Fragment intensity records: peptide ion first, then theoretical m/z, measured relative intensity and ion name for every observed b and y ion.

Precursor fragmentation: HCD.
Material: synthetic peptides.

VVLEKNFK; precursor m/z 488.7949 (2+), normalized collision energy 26
147.113 5 y1
199.144 33 b2
294.181 1 y2
312.228 3 b3
389.727 36 y6^2
408.224 5 y3
439.261 31 y7^2
441.271 1 b4
536.319 9 y4
665.362 21 y5
683.409 1 b6
778.446 100 y6
830.477 2 b7
877.514 9 y7

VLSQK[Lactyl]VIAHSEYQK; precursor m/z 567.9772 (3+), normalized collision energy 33
147.113 35 y1
213.160 93 b2
275.171 15 y2
300.192 96 b3
314.687 3 b5^2
396.188 12 y6^2
428.250 7 b4
431.706 18 y7^2
438.235 23 y3
488.248 12 y8^2
567.277 12 y4
568.327 4 b10^2
628.366 18 b5
637.841 41 y10^2
654.309 39 y5
701.870 12 y11^2
745.386 80 y12^2
791.368 52 y6
801.928 16 y13^2
862.405 90 y7
975.489 100 y8
1074.558 67 y9
1274.674 32 y10

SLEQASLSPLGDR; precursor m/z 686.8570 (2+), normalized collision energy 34
175.119 100 y1
201.123 24 b2
330.166 71 b3
458.225 6 b4
529.262 4 b5
616.294 41 b6
729.378 42 b7
1083.568 5 b11

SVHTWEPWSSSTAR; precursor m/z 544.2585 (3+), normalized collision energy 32
175.119 7 y1
246.156 2 y2
261.138 1 y5^2
304.654 1 y6^2
306.150 4 b5^2
324.167 11 b3
347.204 6 y3
370.672 2 b6^2
419.198 9 b7^2
425.214 15 b4
434.236 19 y4
446.220 11 y8^2
512.238 2 b8^2
521.268 39 y5
608.300 100 y6
611.294 10 b5
740.336 35 b6
794.379 19 y7
837.389 10 b7
891.432 8 y8
1023.468 1 b8

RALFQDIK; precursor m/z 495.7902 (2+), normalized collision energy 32
147.113 24 y1
260.197 29 y2
308.682 2 b5^2
341.230 5 b3
375.224 1 y3
488.298 8 b4
616.357 7 b5
731.383 100 b6
834.472 1 y7
844.468 8 b7

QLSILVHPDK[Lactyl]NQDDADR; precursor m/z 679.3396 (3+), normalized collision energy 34
175.119 26 y1
181.095 11 y3^2
242.150 8 b2
290.146 2 y2
329.182 3 b3
361.183 22 y3
476.210 22 y4
517.231 1 y8^2
591.237 15 y5
623.271 26 y10^2
691.800 28 y11^2
719.295 9 y6
741.334 5 y12^2
797.876 18 y13^2
833.338 12 y7
854.418 2 y14^2
897.934 22 y15^2
954.477 2 y16^2
1003.557 1 b9
1033.454 21 y8
1148.481 14 y9
1245.534 100 y10
1382.593 15 y11
1481.661 3 y12

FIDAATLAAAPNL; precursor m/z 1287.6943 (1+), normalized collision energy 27
246.145 3 y2
261.160 3 b2
343.198 69 y3
376.187 9 b3
414.235 26 y4
447.224 16 b4
485.272 3 y5
518.261 37 b5
556.309 12 y6
619.309 47 b6
669.393 12 y7
732.393 38 b7
770.441 4 y8
803.430 76 b8
874.467 100 b9
945.504 54 b10

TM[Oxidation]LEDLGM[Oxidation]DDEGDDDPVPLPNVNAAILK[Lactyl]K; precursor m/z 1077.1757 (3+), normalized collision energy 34
147.113 100 y1
347.229 54 y2
460.313 36 y3
570.343 96 y10^2
829.514 48 y7
928.583 35 y8
1042.625 55 y9
1139.678 91 y10
1349.815 65 y12

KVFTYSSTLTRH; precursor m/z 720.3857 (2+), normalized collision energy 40
156.077 100 y1
228.171 30 b2
312.178 17 y2
375.239 17 b3
413.226 22 y3
526.310 13 y4
627.357 22 y5
714.389 39 y6
801.421 87 y7
964.485 65 y8
1065.532 65 y9
1212.601 74 y10
1311.669 13 y11

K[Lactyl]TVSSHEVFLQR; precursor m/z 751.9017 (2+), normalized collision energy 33
175.119 23 y1
302.171 33 b2
303.178 13 y2
401.239 18 b3
416.262 15 y3
464.754 13 y7^2
488.271 2 b4
508.270 8 y8^2
551.786 20 y9^2
563.330 28 y4
601.320 21 y10^2
651.844 23 y11^2
662.398 31 y5
712.362 7 b6
791.441 45 y6
841.405 11 b7
928.500 43 y7
940.473 12 b8
1015.532 50 y8
1087.542 6 b9
1102.564 100 y9
1200.626 6 b10
1201.632 65 y10
1302.680 25 y11

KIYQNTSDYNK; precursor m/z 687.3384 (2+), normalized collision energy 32
147.113 25 y1
242.186 16 b2
261.156 38 y2
405.250 11 b3
424.219 38 y3
533.308 5 b4
539.246 13 y4
566.749 4 y9^2
626.278 18 y5
647.351 4 b5
727.326 18 y6
748.399 4 b6
835.431 4 b7
841.369 38 y7
950.458 44 b8
969.427 22 y8
1113.521 13 b9
1132.491 100 y9
1227.564 9 b10
1245.575 29 y10